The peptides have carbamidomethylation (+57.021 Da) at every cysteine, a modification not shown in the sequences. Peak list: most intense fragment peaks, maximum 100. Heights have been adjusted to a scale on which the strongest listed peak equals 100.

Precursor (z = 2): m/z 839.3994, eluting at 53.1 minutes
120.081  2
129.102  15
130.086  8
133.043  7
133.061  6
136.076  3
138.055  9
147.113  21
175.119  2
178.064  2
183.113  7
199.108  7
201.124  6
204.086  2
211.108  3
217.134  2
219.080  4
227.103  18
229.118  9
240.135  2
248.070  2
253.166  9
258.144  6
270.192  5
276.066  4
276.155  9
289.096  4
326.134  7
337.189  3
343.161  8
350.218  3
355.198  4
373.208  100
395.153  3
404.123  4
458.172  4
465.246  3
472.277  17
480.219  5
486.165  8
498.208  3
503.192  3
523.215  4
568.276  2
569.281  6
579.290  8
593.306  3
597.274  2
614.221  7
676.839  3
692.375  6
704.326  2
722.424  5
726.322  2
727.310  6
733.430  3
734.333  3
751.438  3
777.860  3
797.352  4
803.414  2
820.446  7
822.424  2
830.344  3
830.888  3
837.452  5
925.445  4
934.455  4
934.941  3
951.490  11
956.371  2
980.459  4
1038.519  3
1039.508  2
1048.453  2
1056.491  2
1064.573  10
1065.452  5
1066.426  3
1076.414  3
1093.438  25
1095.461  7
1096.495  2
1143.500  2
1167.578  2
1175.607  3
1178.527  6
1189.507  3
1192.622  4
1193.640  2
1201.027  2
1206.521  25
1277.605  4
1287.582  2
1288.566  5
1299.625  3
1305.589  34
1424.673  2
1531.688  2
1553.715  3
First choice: (pyro)-QVDCQLNDHIVPEK (prob. 99%)
Chemical formula: C71H112N20O25S
Calculated monoisotopic mass: 1676.7828 Da
Explained intensity: 69%
Cleavages seen: 12 of 13
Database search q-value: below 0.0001
Protein match: Cystatin kininogen-type domain-containing protein (kng1, A0A8P4KQN8)
Location: 209-222
Observed mass: 1676.784 Da
Stretches of unproven order: Q1-V2
Assigned peaks:
m/z 147.113: y1 +K
m/z 276.155: y2 +E
m/z 373.208: y3 +P
m/z 472.277: y4 +V
m/z 722.424: y6 +HI
m/z 837.452: y7 +D
m/z 951.490: y8 +N
m/z 1064.573: y9 +L
m/z 1192.622: y10 +Q
m/z 676.839: y11++ +C
m/z 211.108: b2 +(pyro)-QV
m/z 326.134: b3 +D
m/z 486.165: b4 +C
m/z 614.221: b5 +Q
m/z 727.310: b6 +L
m/z 956.371: b8 +ND
m/z 1093.438: b9 +H
m/z 1206.521: b10 +I
m/z 1305.589: b11 +V
m/z 1531.688: b13 +PE
m/z 129.102: y1-H2O
m/z 130.086: y1-NH3
m/z 258.144: y2-H2O
m/z 355.198: y3-H2O
m/z 934.455: y8-NH3
m/z 1175.607: y10-NH3
m/z 1076.414: b9-NH3
m/z 1287.582: b11-H2O
m/z 1288.566: b11-NH3
m/z 183.113: a2
m/z 458.172: a4
m/z 1178.527: a10
m/z 830.888: parent-NH3++
m/z 199.108: int(PE-CO)
m/z 227.103: int(PE)
m/z 248.070: int(DC-CO)
m/z 276.066: int(DC)
m/z 289.096: int(CQ)
m/z 343.161: int(LND)
m/z 350.218: int(HIV)
m/z 404.123: int(DCQ)
m/z 465.246: int(DHIV)
m/z 480.219: int(LNDH)
m/z 503.192: int(VDCQ)
m/z 133.043: imm C(cam)

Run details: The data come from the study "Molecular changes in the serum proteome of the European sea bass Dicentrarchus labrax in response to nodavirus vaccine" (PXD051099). Biological source: Dicentrarchus labrax. The protease here was trypsin. Mass spectrometer: Orbitrap Exploris 480.